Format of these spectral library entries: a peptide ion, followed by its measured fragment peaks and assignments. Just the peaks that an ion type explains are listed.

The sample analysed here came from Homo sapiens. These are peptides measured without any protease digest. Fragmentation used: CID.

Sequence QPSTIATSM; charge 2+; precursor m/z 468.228
150.058 13 y1
237.090 55 y2
338.137 18 y3
409.175 21 y4
510.259 10 b5-NH3
527.284 13 b5
581.295 8 b6-NH3
598.320 24 b6
681.354 13 b7-H2O
699.367 100 b7
768.385 7 b8-H2O
786.402 50 b8
Chance of being right: 99%

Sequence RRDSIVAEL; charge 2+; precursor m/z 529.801
173.092 3 internal AE-CO
201.087 6 internal AE
243.134 12 y2-H2O
258.138 6 b4++
282.181 3 internal SIV-H2O
300.156 3 internal VAE
300.192 6 internal SIV
313.209 10 b2
314.680 5 b5++
355.700 5 b6-NH3++
364.214 23 b6++
371.229 6 internal SIVA
391.220 7 b7-NH3++
399.733 34 b7++
411.209 4 b3-NH3
428.237 16 b3
455.249 4 b8-H2O++
455.741 9 b8-NH3++
464.254 100 b8++
498.242 3 b4-NH3
520.796 5 prec-H2O++
521.293 17 prec-NH3++
611.327 15 b5-NH3
631.368 4 y6
710.395 24 b6-NH3
781.433 17 b7-NH3
910.474 6 b8-NH3
Chance of being right: 99%

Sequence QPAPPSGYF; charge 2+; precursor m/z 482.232
166.086 27 y1
297.155 1 b3
329.149 4 y2
377.182 2 b4-NH3
386.170 2 y3
570.257 1 y5
578.293 3 b6
635.313 8 b7
667.310 5 y6
780.368 7 b8-H2O
781.355 7 b8-NH3
798.378 100 b8
Chance of being right: 99%

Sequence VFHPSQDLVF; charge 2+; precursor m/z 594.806
265.154 5 y2
384.205 3 b3
462.733 15 b8++
493.263 5 y4
503.261 5 b9-H2O++
503.750 5 b9-NH3++
512.267 100 b9++
805.411 2 y7
811.376 2 b7
924.458 36 b8
1023.527 45 b9
Chance of being right: 99%